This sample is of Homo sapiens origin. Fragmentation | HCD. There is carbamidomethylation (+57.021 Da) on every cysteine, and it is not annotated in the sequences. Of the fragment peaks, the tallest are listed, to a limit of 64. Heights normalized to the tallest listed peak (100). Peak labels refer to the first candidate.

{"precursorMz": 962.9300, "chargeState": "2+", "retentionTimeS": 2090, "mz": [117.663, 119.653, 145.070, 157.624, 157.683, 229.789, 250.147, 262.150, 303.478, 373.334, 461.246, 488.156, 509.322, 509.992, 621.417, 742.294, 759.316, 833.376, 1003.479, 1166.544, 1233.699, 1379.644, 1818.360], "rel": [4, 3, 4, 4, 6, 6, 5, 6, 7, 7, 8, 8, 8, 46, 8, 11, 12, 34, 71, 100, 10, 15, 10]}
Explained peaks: y(2) 262.150; y(4) 461.246; b(7)-NH3 742.294; b(7) 759.316; y(7) 833.376; y(9) 1003.479; y(10) 1166.544; y(12) 1379.644
Leading candidate: ATDEENVYGLEENAQSR [90%]
Explained intensity: 65%
Bond coverage: 6 of 16
From protein: GTPase IMAP family member 1 (GIMAP1, Q8WWP7)
Location: 7-23
Organism: Homo sapiens
Observed mass: 1923.845 Da